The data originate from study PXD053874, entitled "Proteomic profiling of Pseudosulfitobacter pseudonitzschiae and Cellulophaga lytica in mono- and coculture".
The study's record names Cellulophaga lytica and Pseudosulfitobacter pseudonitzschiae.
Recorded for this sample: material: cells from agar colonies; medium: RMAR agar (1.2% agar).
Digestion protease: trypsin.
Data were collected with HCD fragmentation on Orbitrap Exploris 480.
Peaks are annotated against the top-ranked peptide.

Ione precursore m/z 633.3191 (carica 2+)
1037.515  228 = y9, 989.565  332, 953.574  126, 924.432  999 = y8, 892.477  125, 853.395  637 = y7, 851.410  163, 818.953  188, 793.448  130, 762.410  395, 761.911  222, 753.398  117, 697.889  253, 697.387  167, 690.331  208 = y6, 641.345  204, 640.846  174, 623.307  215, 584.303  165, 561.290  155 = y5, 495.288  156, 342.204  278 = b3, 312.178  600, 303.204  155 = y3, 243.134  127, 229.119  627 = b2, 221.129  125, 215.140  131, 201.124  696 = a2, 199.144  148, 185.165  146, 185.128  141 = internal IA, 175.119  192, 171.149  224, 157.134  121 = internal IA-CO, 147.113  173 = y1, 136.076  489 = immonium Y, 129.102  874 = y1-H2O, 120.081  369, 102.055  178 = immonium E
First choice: DLIAYEEEVGK [very high]
Mods: none
Matched intensity: 53%
Backbone bonds with an ion: 7 of 10
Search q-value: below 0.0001
Observed mass: 1264.624 Da